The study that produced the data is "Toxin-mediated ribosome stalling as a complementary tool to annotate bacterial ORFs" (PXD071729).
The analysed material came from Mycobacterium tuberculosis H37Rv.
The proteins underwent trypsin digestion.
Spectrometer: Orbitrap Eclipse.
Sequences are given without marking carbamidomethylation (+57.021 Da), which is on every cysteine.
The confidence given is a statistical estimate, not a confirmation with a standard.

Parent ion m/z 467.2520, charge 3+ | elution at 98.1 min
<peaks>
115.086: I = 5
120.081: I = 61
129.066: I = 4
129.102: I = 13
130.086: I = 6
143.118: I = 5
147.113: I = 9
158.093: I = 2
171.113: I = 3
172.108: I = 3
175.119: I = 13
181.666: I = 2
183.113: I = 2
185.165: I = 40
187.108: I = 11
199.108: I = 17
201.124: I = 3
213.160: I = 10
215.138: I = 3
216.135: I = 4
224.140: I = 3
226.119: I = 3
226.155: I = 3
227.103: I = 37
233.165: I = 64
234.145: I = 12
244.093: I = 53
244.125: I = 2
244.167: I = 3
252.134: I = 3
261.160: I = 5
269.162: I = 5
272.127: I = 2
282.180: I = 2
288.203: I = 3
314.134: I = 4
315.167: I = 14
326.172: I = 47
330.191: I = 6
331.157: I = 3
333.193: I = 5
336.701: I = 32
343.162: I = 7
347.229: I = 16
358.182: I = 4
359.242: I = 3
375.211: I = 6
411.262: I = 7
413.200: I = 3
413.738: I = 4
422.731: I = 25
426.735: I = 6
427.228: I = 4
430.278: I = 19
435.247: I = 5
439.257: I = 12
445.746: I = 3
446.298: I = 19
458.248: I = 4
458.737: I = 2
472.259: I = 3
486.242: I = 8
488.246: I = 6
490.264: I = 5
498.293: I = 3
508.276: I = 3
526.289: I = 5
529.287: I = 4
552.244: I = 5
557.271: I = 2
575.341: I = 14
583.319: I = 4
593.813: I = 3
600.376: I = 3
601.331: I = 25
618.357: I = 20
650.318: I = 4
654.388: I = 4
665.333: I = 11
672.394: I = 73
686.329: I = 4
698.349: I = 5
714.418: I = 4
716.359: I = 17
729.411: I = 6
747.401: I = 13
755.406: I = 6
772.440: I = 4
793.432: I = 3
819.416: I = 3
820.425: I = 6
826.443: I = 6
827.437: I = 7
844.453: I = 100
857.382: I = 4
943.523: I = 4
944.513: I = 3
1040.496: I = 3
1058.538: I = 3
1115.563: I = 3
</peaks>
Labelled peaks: 175.119 [y1 +R]; 288.203 [y2 +L]; 359.242 [y3 +A]; 430.278 [y4 +A]; 600.376 [y6 +GI]; 714.418 [y7 +N]; 358.182 [b3 +RSN]; 486.242 [b4 +Q]; 557.271 [b5 +A]; 686.329 [b6 +E]; 857.382 [b8 +NG]; 158.093 [y1-NH3]; 826.443 [y8-NH3]; 330.191 [a3]; 458.248 [a4]; 529.287 [a5]
Peptide call: RSNQAENGIAALR 90%
PTMs: none; Formula: C56H98N22O20; Error: +1.0 ppm; Explained intensity: 8%; Bonds covered: 10 of 12; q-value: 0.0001; Protein match: Cell division protein FtsZ (ftsZ, P9WN95); Protein positions: 140-152; Protein's organism: Mycobacterium tuberculosis; Observed mass: 1398.734 Da; Residues the ladder does not order: R1-N3
Probable second peptide in the scan: FIPEVLSK [z=2] - 147.113 [y1]; 234.145 [y2]; 261.160 [b2]; 347.229 [y3]; 446.298 [y4]; 575.341 [y5]; 672.394 [y6]